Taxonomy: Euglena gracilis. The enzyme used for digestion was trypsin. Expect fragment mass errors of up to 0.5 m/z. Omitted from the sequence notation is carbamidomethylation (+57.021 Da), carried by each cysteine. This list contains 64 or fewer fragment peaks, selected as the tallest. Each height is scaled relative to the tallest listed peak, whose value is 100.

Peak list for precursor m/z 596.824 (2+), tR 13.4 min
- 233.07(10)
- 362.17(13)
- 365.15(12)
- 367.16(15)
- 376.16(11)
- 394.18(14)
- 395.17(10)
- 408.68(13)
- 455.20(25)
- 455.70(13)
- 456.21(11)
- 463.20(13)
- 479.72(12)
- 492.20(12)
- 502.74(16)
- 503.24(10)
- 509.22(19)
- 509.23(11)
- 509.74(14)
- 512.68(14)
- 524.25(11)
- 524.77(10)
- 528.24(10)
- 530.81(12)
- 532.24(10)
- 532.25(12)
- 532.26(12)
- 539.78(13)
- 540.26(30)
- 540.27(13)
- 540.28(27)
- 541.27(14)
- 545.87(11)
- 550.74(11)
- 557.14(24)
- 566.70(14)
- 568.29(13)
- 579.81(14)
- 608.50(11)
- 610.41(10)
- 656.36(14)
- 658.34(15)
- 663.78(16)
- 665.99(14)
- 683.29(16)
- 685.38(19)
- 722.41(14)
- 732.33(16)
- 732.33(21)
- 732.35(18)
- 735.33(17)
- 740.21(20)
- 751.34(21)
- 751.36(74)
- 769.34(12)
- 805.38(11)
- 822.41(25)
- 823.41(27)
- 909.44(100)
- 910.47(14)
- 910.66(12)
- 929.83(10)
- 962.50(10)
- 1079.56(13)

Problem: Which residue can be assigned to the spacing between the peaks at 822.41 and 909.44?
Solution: They sit 87.03 apart, and that matches serine (S) (residue mass 87.03).

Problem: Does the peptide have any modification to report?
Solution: Yes. Modification list: a diglycine remnant of ubiquitin on K6.

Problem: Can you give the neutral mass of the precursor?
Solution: With 1.00728 as the proton mass, (m/z − 1.00728) × 2 = 1191.633 Da.

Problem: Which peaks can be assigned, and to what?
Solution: y3 395.17; y4 509.22; y5 751.36; y5^2 376.16; y6 822.41; y7 909.44; y7^2 455.20; y9 1079.56; y9^2 540.26; y4-NH3 492.20; y6-NH3 805.38; y7 iso1 910.47

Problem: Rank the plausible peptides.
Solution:
- LGLSAK(+114.04)NYGR (0.99)

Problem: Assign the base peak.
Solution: m/z 909.44 is identified as y7, representing the last 7 residues (SAKNYGR), charge 1+.

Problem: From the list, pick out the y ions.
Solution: y3, y4, y5, y6, y7 and y9.

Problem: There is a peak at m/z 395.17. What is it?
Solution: That's y3 at m/z 395.17, in other words the last 3 residues (YGR), charge 1+.

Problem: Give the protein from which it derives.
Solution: Ribulose bisphosphate carboxylase large chain (rbcL, P00878), residues 178 to 187.